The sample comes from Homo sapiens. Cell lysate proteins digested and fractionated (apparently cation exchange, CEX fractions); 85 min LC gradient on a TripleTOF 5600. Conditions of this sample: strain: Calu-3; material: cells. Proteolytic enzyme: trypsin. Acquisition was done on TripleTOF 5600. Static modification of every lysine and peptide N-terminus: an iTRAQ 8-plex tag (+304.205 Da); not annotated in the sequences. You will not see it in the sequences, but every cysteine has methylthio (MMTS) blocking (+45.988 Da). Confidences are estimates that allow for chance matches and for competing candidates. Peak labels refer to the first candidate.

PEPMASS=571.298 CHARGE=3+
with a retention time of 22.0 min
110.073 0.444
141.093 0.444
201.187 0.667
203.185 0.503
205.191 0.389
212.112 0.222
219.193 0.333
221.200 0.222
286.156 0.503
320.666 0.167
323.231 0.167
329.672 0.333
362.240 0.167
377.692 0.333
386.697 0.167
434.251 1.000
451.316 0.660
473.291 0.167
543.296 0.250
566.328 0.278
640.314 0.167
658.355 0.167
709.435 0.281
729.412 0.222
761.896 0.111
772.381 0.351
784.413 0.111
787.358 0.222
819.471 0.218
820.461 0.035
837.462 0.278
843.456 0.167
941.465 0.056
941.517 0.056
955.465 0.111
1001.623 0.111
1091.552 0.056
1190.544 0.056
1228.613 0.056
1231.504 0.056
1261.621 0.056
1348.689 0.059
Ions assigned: y1 +K at 451.316, y3 +YD at 729.412, y4 +N at 843.456, b1 +E at 434.251, b2^2 +H at 286.156, b3 +S at 658.355, b3^2 at 329.672, b4 +N at 772.381, b4^2 at 386.697, y8-NH3 at 1261.621, b3-H2O^2 at 320.666, b4-H2O^2 at 377.692, Imm-H at 110.073
Suggested sequence: EHSNPNYDK
P(correct): 99%
Modifications: only the fixed ones | Chemical formula: C60[13C]14H114N20[15N]2O24 | Intensity explained: 44% | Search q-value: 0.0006 | Measured neutral mass: 1710.872 Da | Stretches of unproven order: Y7-D8